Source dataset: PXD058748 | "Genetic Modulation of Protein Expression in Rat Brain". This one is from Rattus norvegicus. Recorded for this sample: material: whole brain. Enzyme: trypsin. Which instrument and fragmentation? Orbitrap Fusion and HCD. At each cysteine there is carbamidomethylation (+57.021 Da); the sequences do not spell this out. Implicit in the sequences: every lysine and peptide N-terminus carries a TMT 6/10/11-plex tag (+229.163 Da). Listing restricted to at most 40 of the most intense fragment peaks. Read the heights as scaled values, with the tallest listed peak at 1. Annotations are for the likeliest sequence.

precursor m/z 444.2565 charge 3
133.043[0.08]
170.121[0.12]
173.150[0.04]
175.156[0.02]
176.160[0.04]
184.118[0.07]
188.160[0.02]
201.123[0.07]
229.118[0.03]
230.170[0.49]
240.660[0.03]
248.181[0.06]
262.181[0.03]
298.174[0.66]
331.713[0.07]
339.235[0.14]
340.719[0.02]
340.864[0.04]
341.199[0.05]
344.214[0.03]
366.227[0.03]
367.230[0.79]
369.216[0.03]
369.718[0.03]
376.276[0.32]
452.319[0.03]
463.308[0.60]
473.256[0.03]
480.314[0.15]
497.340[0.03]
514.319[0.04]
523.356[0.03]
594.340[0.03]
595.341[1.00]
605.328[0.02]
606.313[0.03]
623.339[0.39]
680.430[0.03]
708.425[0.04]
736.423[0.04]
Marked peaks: C(cam) immonium = 133.043, b1^2 = 184.118, internal-LD-CO = 201.123, internal-LD = 229.118, tag ion = 230.170, b2^2 = 240.660, b3^2 = 298.174, a1 = 339.235, b1 = 367.230, y1 = 376.276, a2 = 452.319, y2 = 463.308, b2 = 480.314, b3 = 595.341, y3-H2O = 605.328, y3-NH3 = 606.313, y3 = 623.339, a4 = 680.430, b4 = 708.425, y4 = 736.423
Interpretation: HLDICSK, 0.99
Modifications: only the fixed ones
Molecular formula: C52[13C]8H101N13[15N]2O16S
Error: -0.3 ppm
Explained intensity: 86%
Cleavages seen: 6 of 6
Residues whose order the peaks leave open: none